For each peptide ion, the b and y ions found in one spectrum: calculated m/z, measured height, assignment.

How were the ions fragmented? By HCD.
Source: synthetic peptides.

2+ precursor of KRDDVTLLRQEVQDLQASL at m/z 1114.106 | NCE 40
132.1019|50 [y1],
219.1339|120 [y2],
285.2033|190 [b2],
400.2303|300 [b3],
515.2573|769 [b4],
549.3250|130 [b9^2+],
613.3542|40 [b10^2+],
614.3256|80 [b5],
677.8755|180 [b11^2+],
715.3734|40 [b6],
727.4097|70 [b12^2+],
774.3992|20 [y7],
791.4390|90 [b13^2+],
828.4574|130 [b7],
848.9525|999 [b14^2+],
905.4945|60 [b15^2+],
941.5414|120 [b8],
969.5238|90 [b16^2+],
1005.0424|20 [b17^2+],
1048.5583|20 [b18^2+],
1097.6426|40 [b9],
1286.6699|30 [y11]

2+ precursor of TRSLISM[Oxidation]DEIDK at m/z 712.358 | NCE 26
147.1128|739 [y1],
258.1561|140 [b2],
262.1397|999 [y2],
375.2238|400 [y3],
458.2722|90 [b4],
460.7289|30 [b8^2+],
504.2664|669 [y4],
525.2502|230 [b9^2+],
571.3562|519 [b5],
581.7922|40 [b10^2+],
619.2933|100 [y5],
639.3057|90 [b11^2+],
661.8347|40 [y11^2+],
805.4236|100 [b7],
853.3608|300 [y7],
920.4506|519 [b8],
966.4448|80 [y8],
1049.4932|579 [b9],
1162.5773|649 [b10],
1166.5609|140 [y10],
1277.6042|679 [b11]

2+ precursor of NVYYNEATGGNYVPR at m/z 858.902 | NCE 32
175.1190|428 [y1],
214.1186|956 [b2],
272.1717|999 [y2],
371.2401|214 [y3],
377.1819|828 [b3],
534.3035|100 [y4],
540.2453|43 [b4],
648.3464|86 [y5],
705.3679|157 [y6],
762.3893|585 [y7],
783.3308|57 [b6],
863.4370|799 [y8],
934.4741|856 [y9],
1063.5167|385 [y10],
1177.5596|756 [y11],
1340.6229|599 [y12],
1503.6863|342 [y13]

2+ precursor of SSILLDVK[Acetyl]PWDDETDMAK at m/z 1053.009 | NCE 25
147.1128|10 [y1],
288.1554|100 [b3],
401.2395|140 [b4],
498.2922|20 [b9^2+],
514.3235|80 [b5],
565.2650|10 [y5],
629.3505|110 [b6],
728.4189|100 [b7],
809.3345|40 [y7],
852.8929|20 [y14^2+],
898.5244|150 [b8],
909.4349|20 [y15^2+],
924.3615|20 [y8],
1110.4408|40 [y9],
1207.4935|999 [y10],
1377.5991|320 [y11],
1476.6675|100 [y12],
1591.6945|170 [y13],
1704.7786|70 [y14]

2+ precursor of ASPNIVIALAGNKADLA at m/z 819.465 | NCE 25
159.0764|40 [b2],
203.1390|280 [y2],
318.1660|60 [y3],
370.1721|190 [b4],
389.2031|30 [y4],
483.2562|729 [b5],
517.2980|100 [y5],
582.3246|659 [b6],
625.3668|40 [b13^2+],
631.3409|160 [y6],
660.8853|50 [b14^2+],
688.3624|999 [y7],
695.4086|470 [b7],
718.3988|699 [b15^2+],
740.4301|949 [y15^2+],
759.3995|809 [y8],
766.4457|509 [b8],
774.9409|230 [b16^2+],
783.9461|30 [y16^2+],
872.4836|579 [y9],
879.5298|360 [b9],
943.5208|849 [y10],
950.5670|290 [b10],
1007.5884|40 [b11],
1056.6047|809 [y11],
1121.6313|20 [b12],
1155.6732|679 [y12],
1249.7263|20 [b13],
1268.7573|70 [y13],
1320.7634|100 [b14],
1382.8002|30 [y14],
1435.7904|270 [b15],
1479.8529|30 [y15]